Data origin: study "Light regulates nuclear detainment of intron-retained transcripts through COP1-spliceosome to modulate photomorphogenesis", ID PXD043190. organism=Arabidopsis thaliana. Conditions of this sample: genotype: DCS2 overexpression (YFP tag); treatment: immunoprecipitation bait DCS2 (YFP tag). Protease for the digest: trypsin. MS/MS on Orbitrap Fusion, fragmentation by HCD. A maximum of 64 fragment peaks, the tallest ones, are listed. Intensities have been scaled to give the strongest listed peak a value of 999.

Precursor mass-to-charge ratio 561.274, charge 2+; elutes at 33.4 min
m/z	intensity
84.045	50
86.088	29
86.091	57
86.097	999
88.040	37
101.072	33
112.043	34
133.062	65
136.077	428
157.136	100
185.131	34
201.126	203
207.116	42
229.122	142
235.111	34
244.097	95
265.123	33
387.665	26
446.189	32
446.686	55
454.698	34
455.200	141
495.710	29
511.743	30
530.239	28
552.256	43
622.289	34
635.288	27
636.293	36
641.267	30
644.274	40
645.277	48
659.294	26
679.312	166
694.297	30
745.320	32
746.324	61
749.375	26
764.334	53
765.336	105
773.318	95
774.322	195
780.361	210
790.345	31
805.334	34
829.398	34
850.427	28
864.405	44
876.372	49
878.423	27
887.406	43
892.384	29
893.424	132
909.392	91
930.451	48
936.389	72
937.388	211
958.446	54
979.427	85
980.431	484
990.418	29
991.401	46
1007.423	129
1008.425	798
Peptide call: DILTGGSDSTR (prob. 50%)
Interpreted peaks: immonium L/I (86.10); a1 (88.04); a2 (201.13); b2 (229.12); y6 (622.29); y7 (679.31); y8 (780.36)